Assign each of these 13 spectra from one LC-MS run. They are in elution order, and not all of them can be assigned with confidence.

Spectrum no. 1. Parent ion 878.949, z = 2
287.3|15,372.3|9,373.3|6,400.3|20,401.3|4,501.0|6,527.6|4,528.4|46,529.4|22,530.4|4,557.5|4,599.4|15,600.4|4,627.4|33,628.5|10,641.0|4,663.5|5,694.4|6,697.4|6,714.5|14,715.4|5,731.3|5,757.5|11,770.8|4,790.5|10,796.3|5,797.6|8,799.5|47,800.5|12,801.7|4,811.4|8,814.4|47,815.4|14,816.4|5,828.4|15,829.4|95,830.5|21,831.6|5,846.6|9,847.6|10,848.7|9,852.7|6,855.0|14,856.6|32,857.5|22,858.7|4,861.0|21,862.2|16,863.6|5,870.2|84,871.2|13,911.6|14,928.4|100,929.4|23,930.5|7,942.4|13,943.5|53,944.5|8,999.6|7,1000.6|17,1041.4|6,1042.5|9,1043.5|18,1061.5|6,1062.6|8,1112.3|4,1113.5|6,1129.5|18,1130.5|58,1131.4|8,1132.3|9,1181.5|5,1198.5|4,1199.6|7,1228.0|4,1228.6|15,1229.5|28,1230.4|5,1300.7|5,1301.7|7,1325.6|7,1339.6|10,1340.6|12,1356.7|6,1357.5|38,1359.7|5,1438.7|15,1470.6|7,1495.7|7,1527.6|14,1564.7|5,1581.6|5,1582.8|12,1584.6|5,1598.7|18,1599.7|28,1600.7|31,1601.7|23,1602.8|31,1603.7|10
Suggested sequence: (+229.16)-GIQVSNN(+0.98)GPC(+125.05)LGSR
How sure: leaning, 75%
Alternative assignments: (+229.16)-GIQVSN(+0.98)NGPC(+125.05)LGSR - doubtful, 20%
The site of the modification is ambiguous.
Annotation (best match):
372.3 a2+
400.3 b2+
401.3 b2+ isotope
528.4 b3+
599.4 a4+
627.4 b4+
628.5 b4+ isotope
697.4 b5-NH3+
714.5 b5+
715.4 b5+ isotope
757.5 y6+
796.3 y7-H2O+
811.4 b6-NH3+
814.4 y7+
815.4 y7+ isotope
828.4 b6+
870.2 p-H2O++
929.4 y8+
930.5 y8+ isotope
943.5 b7+
944.5 b7+ isotope
1000.6 b8+
1043.5 y9+
1113.5 y10-NH3+
1130.5 y10+
1131.4 y10+ isotope
1229.5 y11+
1230.4 y11+ isotope
1325.6 b10+
1339.6 y12-H2O+
1340.6 y12-NH3+
1357.5 y12+
1438.7 b11+
1470.6 y13+
1495.7 b12+
1564.7 b13-H2O+
1582.8 b13+

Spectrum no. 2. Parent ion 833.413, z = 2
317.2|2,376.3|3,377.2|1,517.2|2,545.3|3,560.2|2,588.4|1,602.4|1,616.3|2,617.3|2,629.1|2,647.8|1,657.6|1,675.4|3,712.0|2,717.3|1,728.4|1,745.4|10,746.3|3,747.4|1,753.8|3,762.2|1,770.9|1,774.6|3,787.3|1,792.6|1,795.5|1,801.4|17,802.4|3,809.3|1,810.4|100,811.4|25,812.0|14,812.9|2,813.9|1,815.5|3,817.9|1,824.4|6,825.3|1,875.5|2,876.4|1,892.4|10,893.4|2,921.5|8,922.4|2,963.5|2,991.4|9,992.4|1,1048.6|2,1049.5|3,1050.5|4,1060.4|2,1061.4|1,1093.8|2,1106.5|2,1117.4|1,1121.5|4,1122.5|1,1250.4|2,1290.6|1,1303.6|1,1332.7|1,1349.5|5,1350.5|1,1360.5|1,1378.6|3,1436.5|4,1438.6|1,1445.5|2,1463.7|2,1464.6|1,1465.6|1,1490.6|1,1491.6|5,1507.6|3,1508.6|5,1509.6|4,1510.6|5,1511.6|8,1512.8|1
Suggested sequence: (+229.16)-SC(+125.05)AEFVSGS(+27.99)QLR
How sure: tentative, 60%
Alternative assignments: (+229.16)-SC(+125.05)AEFVS(+27.99)GSQLR - doubtful, 30%
The site of the modification is ambiguous.
Annotation (best match):
317.2 b1+
545.3 b2+
616.3 b3+
675.4 y6+
745.4 b4+
746.3 b4+ isotope
824.4 p-H2O++
892.4 b5+
893.4 b5+ isotope
921.5 y8+
922.4 y8+ isotope
991.4 b6+
992.4 b6+ isotope
1060.4 b7-H2O+
1061.4 b7-H2O+ isotope
1121.5 y10+
1122.5 y10+ isotope
1250.4 b9+
1349.5 y11+
1350.5 y11+ isotope
1378.6 b10+
1463.7 a11+
1491.6 b11+

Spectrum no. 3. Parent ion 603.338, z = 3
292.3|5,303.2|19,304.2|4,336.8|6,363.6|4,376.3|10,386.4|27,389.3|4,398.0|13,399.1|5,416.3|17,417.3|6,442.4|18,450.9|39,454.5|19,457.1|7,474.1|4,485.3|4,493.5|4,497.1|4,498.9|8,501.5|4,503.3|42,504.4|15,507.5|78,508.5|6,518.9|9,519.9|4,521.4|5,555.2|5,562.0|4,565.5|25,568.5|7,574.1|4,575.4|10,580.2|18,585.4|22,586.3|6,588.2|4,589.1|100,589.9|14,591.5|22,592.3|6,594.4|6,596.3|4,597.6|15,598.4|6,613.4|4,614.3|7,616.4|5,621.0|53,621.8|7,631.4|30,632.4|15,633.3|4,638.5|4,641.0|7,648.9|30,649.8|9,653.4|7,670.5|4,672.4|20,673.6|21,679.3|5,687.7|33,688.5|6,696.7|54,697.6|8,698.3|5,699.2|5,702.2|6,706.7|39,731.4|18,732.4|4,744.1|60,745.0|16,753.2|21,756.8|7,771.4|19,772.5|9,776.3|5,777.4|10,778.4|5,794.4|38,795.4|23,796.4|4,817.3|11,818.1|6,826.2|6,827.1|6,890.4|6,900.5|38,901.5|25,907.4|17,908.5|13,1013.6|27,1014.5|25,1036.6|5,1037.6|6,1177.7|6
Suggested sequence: (+229.16)-LNTNVELYQSLQR selected as M+1
How sure: confident, 99%
Annotation:
303.2 y2+
386.4 b5++
398.0 y6++
416.3 y3+
417.3 y3+ isotope
450.9 b6++
454.5 y7++
485.3 y4-H2O+
503.3 y4+
504.4 y4+ isotope
507.5 b7++
518.9 y8++
568.5 y9++
589.1 b8++
613.4 y5-H2O+
614.3 y5-NH3+
631.4 y5+
632.4 y5+ isotope
672.4 b4+
696.7 b10++
744.1 b11-H2O++
753.2 b11++
771.4 b5+
772.5 b5+ isotope
777.4 y6-NH3+
778.4 y6-NH3+ isotope
794.4 y6+
795.4 y6+ isotope
900.5 b6+
901.5 b6+ isotope
907.4 y7+
1013.6 b7+
1036.6 y8+

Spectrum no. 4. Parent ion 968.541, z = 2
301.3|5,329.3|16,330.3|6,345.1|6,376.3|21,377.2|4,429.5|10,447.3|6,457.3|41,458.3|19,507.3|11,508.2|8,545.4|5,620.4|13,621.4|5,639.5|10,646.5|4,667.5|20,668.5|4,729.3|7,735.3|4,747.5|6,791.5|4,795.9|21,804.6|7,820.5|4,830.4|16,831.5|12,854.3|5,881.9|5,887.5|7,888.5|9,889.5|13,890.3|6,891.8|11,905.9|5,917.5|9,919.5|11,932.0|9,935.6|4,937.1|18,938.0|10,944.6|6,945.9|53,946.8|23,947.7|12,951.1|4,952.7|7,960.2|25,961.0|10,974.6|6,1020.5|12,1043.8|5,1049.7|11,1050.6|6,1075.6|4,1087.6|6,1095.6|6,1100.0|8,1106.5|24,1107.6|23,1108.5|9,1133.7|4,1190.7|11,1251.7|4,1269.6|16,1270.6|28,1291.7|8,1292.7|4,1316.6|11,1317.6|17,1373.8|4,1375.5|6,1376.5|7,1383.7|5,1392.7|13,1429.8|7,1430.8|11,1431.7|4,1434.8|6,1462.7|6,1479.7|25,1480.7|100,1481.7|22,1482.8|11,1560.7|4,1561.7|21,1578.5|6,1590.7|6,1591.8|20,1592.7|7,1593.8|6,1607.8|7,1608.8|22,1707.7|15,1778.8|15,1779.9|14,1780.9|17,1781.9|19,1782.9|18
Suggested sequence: (+229.16)-VQPIYGGT(+27.99)NEIMK(+229.16)
How sure: leaning, 80%
Annotation:
301.3 a1+
329.3 b1+
376.3 y1+
377.2 y1+ isotope
429.5 a2+
457.3 b2+
507.3 y2+
620.4 y3+
621.4 y3+ isotope
639.5 a4+
667.5 b4+
668.5 b4+ isotope
804.6 y12++
830.4 b5+
887.5 b6+
944.6 b7+
974.6 y6-H2O+
1049.7 y7+
1050.6 y7+ isotope
1106.5 y8+
1251.7 y9-H2O+
1269.6 y9+
1316.6 b10+
1429.8 b11+
1462.7 y11-NH3+
1479.7 y11+
1560.7 b12+
1590.7 y12-NH3+
1607.8 y12+

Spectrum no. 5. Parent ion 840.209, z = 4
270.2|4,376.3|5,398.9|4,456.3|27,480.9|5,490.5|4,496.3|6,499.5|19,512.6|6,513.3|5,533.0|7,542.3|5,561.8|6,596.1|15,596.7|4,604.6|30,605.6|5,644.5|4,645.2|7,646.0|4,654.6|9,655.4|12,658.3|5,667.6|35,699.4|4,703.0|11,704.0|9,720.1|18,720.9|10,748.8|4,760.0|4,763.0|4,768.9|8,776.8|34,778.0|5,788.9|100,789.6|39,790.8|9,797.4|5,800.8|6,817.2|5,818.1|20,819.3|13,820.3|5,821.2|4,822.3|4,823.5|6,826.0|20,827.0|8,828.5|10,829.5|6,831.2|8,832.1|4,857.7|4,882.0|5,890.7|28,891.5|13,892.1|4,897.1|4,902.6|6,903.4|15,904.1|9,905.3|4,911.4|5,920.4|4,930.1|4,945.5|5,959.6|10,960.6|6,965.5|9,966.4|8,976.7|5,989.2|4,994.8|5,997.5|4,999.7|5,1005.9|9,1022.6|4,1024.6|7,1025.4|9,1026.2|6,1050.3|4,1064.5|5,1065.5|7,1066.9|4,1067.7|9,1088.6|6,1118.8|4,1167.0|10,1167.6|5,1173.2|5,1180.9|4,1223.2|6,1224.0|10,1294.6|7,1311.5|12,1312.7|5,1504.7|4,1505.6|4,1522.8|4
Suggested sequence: (+229.16)-GRPNAADLPSVMLLN(+0.98)GDC(+125.05)SENLK(+229.16)K(+229.16) selected as M+2
How sure: leaning, 75%
Alternative assignments: (+229.16)-GRPN(+0.98)AADLPSVMLLNGDC(+125.05)SENLK(+229.16)K(+229.16) selected as M+2 - doubtful, 15%
Annotation (best match):
376.3 y1+
456.3 b7++
604.6 b10++
654.6 b11++ or b4+
703.0 y7++
720.1 b12++
776.8 b13++
788.9 y9++
828.5 y3-H2O+
829.5 y3-H2O+ isotope
890.7 b15++
903.4 y11++
911.4 b7+
959.6 y12++
976.7 b17++
1024.6 b8+
1025.4 y13++
1167.0 y16++
1223.2 y17++

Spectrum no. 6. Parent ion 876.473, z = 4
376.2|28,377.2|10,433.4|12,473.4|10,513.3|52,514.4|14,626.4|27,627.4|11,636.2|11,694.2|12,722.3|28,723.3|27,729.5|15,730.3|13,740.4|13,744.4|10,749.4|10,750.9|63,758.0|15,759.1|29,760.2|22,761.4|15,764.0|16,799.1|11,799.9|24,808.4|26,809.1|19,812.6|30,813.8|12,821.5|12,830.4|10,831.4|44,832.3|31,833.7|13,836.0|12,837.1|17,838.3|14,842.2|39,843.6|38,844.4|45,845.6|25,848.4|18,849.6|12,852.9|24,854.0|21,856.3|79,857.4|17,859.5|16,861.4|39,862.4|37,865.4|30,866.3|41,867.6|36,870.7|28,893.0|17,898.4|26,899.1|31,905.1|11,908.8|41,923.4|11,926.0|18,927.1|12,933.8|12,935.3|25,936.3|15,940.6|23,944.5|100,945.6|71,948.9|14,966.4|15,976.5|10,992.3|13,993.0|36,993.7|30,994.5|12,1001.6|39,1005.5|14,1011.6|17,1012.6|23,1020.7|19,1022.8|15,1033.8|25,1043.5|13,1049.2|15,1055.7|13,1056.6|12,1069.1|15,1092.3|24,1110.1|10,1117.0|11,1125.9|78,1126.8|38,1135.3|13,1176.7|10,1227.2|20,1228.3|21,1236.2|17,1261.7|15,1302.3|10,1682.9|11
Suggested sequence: (+229.16)-GAQTGTLVEEMVAVASGTAGGDDGGAAGRPLTK(+229.16)
How sure: fairly confident, 90%
Annotation:
376.2 y1+
377.2 y1+ isotope
626.4 b5-H2O+
627.4 b5-H2O+ isotope
750.9 y14++
837.1 y16++
843.6 y5+
849.6 y25+++
865.4 y17++
908.8 y18++
940.6 b8-NH3+
944.5 y19++
966.4 b18++
993.0 b19-H2O++
1302.3 b27++

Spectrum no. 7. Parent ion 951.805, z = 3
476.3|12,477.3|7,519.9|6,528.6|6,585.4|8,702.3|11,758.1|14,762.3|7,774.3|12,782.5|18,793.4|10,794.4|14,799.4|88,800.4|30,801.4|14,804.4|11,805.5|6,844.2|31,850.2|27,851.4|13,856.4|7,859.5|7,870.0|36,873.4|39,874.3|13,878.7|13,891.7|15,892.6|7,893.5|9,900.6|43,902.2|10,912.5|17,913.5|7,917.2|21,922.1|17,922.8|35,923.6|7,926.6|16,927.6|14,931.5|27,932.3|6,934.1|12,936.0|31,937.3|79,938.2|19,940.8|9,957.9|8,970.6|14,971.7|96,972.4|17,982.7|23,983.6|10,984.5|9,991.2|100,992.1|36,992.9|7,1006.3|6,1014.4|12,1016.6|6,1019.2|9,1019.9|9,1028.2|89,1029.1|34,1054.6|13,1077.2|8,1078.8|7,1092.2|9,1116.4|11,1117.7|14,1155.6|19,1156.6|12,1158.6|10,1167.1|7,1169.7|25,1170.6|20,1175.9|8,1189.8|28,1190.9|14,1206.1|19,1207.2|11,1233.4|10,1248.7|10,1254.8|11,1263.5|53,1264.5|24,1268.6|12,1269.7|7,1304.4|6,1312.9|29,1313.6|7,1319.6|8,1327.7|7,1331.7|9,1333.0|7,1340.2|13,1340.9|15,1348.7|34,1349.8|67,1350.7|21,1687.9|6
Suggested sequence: (+229.16)-VNC(+125.05)SDNEFTQALTAAIPPESLTR with a sodium ion in place of a proton (+21.982 Da); the site is not settled
How sure: fairly confident, 90%
Annotation:
476.3 y4+
702.3 y6+
782.5 y7-NH3+
793.4 b11++
799.4 y7+
800.4 y7+ isotope
856.4 b5-NH3+
873.4 b5+
874.3 b5+ isotope
900.6 b13++
912.5 y8+
913.5 y8+ isotope
934.1 y17++
936.0 b14++
971.7 b15++
991.2 y18++
1019.2 b16-H2O++
1028.2 b16++
1054.6 y10+
1092.2 y20++
1155.6 y11+
1156.6 y11+ isotope
1189.8 b19++
1206.1 y21++
1233.4 b20++
1263.5 y22++
1268.6 b8-NH3+ or y12+
1340.2 b22++

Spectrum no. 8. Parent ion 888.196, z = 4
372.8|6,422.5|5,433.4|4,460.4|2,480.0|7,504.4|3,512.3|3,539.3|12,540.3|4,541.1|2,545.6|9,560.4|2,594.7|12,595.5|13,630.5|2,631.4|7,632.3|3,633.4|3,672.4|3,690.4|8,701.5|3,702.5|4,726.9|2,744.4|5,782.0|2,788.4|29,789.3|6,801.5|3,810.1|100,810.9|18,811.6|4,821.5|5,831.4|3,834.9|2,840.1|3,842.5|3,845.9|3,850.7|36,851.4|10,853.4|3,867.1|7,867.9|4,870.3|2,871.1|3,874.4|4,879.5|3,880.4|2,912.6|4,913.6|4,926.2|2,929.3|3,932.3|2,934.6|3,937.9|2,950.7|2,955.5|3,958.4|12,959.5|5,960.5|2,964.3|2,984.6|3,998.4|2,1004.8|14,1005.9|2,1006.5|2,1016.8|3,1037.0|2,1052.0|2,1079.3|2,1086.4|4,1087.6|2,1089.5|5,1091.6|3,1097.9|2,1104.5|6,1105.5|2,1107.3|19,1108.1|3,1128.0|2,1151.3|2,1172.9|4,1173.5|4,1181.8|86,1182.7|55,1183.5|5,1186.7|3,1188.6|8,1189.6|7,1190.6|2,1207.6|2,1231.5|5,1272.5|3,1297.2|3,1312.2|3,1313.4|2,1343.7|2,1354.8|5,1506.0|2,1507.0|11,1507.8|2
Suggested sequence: (+229.16)-SGDAAIVDMVPGK(+229.16)PMC(+125.05)VESFS(+27.99)DYPPLGR
How sure: fairly confident, 85%
Annotation:
539.3 y5+
545.6 b9++
560.4 b4+
594.7 b10++
631.4 b5+
632.3 b5+ isotope
702.5 y6+
744.4 b6+
788.4 y18+++
850.7 b13++
958.4 b8+
959.5 b8+ isotope
1089.5 b9+
1104.5 y16++
1181.8 y18++
1188.6 b10+
1189.6 b10+ isotope

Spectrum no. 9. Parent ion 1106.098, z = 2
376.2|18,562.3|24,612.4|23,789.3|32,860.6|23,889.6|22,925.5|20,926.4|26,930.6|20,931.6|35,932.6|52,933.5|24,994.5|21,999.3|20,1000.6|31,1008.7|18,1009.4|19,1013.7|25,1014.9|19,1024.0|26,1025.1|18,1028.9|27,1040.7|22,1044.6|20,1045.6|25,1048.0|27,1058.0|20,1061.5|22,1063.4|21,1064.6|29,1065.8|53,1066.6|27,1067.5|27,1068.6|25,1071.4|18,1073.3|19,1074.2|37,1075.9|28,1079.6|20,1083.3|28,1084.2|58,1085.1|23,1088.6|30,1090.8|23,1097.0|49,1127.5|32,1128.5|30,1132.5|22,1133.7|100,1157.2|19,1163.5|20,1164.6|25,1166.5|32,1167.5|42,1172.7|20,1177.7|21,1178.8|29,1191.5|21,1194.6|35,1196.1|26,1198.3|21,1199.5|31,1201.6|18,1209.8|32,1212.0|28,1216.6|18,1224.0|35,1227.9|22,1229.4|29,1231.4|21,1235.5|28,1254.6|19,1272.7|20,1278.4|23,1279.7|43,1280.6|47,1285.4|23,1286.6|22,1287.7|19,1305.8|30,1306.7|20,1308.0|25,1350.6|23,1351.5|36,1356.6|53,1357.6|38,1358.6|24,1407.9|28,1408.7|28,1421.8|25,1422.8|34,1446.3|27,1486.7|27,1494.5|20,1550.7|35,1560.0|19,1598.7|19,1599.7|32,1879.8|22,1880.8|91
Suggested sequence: unknown

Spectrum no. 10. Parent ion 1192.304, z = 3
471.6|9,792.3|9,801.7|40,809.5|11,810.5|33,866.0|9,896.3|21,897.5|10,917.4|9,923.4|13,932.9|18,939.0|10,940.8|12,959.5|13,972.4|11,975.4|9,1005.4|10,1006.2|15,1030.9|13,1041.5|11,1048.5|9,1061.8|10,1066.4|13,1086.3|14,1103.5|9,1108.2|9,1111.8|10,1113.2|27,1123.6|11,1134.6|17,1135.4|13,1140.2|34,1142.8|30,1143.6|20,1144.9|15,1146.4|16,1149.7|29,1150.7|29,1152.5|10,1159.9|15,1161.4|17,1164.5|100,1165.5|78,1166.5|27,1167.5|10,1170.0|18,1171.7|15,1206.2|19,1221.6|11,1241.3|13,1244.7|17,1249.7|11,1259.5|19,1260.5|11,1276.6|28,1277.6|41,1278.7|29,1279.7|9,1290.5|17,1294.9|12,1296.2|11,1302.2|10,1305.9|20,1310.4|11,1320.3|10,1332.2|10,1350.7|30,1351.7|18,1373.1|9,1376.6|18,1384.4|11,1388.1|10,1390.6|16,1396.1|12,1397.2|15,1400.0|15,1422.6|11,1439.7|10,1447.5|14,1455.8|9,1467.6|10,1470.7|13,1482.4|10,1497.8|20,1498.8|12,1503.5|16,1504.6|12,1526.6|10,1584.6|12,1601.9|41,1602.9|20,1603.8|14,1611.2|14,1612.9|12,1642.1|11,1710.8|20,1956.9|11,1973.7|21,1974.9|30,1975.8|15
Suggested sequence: (+229.16)-QIPLQSPDLEFGSGFQPQVLPT(+27.99)QPSPVAPSR
How sure: leaning, 80%
Annotation:
801.7 y15++
809.5 b5+
810.5 y8+
896.3 b6+
897.5 b6+ isotope
923.4 b15++
939.0 y17++
1113.2 y21++
1149.7 b19++
1164.5 y11+
1165.5 y11+ isotope
1206.2 b20++
1221.6 b9+
1277.6 y12+
1278.7 y12+ isotope
1350.7 b10+
1351.7 b10+ isotope
1376.6 y13+
1497.8 b11+
1498.8 b11+ isotope
1601.9 y15+
1602.9 y15+ isotope

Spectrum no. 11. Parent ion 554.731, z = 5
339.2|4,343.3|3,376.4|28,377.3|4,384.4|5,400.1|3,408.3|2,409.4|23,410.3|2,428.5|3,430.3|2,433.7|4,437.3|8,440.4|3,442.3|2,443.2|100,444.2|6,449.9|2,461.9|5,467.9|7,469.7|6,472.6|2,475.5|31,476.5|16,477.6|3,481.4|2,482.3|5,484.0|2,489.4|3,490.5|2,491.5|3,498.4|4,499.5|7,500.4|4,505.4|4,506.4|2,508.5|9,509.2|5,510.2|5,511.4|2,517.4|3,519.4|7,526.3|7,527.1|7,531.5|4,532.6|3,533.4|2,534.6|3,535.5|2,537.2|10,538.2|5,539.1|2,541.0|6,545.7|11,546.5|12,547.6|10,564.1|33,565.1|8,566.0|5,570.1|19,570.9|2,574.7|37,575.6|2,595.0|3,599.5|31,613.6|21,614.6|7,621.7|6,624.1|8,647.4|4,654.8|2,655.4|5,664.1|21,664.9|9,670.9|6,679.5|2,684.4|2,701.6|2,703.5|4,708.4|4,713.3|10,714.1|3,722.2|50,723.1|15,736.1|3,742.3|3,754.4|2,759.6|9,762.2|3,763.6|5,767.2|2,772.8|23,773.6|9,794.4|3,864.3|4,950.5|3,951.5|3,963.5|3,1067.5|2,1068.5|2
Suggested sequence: (+229.16)-IHGFTVNQVTPVPELFLTAVK(+229.16) selected as M+1
How sure: confident, 98%
Annotation:
376.4 y1+
377.3 y1+ isotope
443.2 b6++
475.5 y2+
537.2 b3+
546.5 y3+
564.1 b8++
613.6 b9++
624.1 y9++
664.1 b10++
684.4 b4+
722.2 y11++
772.8 y12++

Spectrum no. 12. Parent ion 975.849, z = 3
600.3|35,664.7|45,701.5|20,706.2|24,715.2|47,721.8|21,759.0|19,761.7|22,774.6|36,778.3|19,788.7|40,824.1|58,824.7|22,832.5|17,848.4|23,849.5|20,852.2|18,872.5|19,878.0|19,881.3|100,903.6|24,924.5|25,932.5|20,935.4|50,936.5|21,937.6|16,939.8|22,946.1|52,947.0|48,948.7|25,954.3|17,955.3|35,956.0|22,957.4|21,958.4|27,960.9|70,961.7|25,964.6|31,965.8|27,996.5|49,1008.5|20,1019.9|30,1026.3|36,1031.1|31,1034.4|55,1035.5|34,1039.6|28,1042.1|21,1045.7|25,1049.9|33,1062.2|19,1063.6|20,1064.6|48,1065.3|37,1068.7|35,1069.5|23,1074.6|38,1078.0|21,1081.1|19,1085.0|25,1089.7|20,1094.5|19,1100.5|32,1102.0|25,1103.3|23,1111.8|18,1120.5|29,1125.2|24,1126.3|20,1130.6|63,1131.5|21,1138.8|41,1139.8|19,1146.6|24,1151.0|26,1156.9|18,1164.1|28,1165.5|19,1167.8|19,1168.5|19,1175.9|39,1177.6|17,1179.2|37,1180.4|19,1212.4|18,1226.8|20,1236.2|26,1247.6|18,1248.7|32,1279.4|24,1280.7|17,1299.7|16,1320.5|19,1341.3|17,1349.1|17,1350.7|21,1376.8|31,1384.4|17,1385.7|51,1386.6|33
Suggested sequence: (+229.16)-GSEK(+229.16)PLEQTFANMVSSLGS(+27.99)GMIR
How sure: leaning, 65%
Alternative assignments: (+229.16)-GSEK(+229.16)PLEQTFANMVSS(+27.99)LGSGMIR - doubtful, 15%
The site of the modification is ambiguous.
Annotation (best match):
788.7 b10++
824.1 b11++
848.4 y8+
881.3 b12++
935.4 y9+
936.5 y9+ isotope
957.4 b5+
996.5 b14++
1034.4 y10+
1035.5 y10+ isotope
1039.6 b15++
1165.5 y11+
1212.4 y20++
1320.5 y22++
1350.7 y13+

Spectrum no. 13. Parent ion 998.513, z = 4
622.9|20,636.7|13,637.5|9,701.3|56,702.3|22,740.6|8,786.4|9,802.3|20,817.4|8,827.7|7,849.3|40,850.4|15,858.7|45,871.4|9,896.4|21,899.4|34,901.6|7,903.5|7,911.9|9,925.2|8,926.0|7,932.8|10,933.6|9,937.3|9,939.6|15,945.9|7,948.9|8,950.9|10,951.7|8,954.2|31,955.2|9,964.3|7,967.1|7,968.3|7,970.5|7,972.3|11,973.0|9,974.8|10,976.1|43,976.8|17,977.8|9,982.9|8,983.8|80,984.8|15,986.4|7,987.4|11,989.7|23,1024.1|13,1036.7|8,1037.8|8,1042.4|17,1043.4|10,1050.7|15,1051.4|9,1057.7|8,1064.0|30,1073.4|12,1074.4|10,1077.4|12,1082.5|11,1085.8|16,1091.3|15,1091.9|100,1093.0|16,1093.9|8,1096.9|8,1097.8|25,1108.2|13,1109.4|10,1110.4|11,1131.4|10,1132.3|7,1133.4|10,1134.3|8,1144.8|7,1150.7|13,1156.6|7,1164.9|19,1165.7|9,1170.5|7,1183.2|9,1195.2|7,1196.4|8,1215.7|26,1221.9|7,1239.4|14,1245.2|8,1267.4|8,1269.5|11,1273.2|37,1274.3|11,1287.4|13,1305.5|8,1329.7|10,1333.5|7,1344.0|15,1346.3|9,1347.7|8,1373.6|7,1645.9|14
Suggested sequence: unidentified

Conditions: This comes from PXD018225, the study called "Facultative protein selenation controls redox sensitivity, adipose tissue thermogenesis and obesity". The sample comes from Mus musculus. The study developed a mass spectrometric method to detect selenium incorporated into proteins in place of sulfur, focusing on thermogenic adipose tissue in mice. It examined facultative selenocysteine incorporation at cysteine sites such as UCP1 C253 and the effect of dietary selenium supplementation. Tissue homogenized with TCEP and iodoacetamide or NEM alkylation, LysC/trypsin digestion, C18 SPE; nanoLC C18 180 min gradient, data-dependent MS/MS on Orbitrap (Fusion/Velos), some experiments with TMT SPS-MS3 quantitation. Digested with trypsin. Acquisition details: instrument LTQ Orbitrap Velos, fragmentation CID. The fragment scans are low resolution (about ±0.5 m/z).